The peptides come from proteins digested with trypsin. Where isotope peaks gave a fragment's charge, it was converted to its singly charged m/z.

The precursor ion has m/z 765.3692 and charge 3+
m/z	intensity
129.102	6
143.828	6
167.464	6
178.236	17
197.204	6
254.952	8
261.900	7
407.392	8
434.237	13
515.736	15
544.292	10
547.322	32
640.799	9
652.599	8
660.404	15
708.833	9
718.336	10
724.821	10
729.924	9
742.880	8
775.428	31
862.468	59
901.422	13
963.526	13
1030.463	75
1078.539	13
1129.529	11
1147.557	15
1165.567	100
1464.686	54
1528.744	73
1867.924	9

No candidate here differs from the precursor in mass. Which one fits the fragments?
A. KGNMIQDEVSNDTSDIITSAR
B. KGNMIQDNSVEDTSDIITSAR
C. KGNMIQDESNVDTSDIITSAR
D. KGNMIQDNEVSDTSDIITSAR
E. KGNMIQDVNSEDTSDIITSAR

Choose D, KGNMIQDNEVSDTSDIITSAR. Matched b and y ion counts: 8 for A, 9 for B, 8 for C, 12 for D and 8 for E.

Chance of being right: 99%
Peaks accounted for: 434.237 is y4, 547.322 is y5, 660.404 is y6, 775.428 is y7, 862.468 is y8, 1078.539 is y10, 1165.567 is y11, 544.292 is b5, 901.422 is b8, 1030.463 is b9, 515.736 is b9++, 1129.529 is b10, 1147.557 is y11-H2O